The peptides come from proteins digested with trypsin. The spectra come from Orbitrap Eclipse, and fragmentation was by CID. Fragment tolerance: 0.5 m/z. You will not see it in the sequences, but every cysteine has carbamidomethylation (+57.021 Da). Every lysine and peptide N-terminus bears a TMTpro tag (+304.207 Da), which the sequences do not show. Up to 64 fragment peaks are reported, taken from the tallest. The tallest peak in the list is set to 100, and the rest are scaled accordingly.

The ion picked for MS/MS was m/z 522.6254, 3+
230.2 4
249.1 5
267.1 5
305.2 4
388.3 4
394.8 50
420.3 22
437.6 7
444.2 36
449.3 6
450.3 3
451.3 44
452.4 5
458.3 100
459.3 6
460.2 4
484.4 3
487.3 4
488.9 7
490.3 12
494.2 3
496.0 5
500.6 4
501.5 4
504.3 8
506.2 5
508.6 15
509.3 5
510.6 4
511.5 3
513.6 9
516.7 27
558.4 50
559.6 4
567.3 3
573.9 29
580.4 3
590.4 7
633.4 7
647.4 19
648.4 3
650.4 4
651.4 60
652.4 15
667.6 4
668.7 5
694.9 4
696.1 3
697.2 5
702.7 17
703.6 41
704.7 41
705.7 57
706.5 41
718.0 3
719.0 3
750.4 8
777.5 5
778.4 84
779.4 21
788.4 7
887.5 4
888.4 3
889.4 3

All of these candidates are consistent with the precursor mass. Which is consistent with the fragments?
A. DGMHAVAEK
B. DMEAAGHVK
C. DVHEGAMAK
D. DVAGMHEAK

D; DVAGMHEAK. Match counts for b and y ions: 9 for A, 6 for B, 4 for C and 13 for D.

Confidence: 99%
Assigned peaks:
m/z 394.8: y4^2+
m/z 420.3: b1
m/z 451.3: y1
m/z 452.4: y1 M+1
m/z 458.3: b6^2+
m/z 488.9: y6^2+
m/z 504.3: y2-H2O
m/z 516.7: precursor-H2O^3+
m/z 558.4: b8^2+
m/z 573.9: y8^2+
m/z 590.4: b3
m/z 633.4: y3-H2O
m/z 647.4: b4
m/z 648.4: b4 M+1
m/z 651.4: y3
m/z 652.4: y3 M+1
m/z 778.4: b5
m/z 779.4: b5 M+1
m/z 788.4: y4